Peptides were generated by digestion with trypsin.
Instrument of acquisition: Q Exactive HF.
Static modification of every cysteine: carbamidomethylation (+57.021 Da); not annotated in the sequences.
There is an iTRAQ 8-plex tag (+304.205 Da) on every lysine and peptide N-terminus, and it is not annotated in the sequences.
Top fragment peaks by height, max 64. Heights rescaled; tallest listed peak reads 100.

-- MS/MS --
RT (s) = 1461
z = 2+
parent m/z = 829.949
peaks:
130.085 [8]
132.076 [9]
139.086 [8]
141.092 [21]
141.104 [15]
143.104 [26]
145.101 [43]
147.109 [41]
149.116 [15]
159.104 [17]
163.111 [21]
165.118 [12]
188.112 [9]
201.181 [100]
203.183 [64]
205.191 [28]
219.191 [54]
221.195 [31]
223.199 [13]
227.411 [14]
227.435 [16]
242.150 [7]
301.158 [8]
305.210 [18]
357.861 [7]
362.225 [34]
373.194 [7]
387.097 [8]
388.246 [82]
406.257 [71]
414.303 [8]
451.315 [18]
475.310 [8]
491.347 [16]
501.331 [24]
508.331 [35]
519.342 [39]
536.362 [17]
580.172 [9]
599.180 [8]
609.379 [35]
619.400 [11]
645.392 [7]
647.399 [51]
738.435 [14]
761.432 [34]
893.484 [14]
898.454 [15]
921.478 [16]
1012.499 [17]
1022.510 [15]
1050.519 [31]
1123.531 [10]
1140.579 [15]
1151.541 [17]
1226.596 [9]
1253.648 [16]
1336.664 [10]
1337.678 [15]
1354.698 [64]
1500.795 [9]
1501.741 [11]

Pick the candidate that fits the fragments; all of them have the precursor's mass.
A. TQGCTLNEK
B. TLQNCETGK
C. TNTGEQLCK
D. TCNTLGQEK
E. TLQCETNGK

Option: B; peptide: TLQNCETGK.

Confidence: 0.99
Annotated peaks: 305.210 (tag ion), 406.257 (b1), 451.315 (y1), 491.347 (a2), 501.331 (b2-H2O), 508.331 (y2), 519.342 (b2), 609.379 (y3), 619.400 (a3), 647.399 (b3), 738.435 (y4), 761.432 (b4), 898.454 (y5), 921.478 (b5), 1012.499 (y6), 1050.519 (b6), 1123.531 (y7-NH3), 1140.579 (y7), 1151.541 (b7), 1253.648 (y8)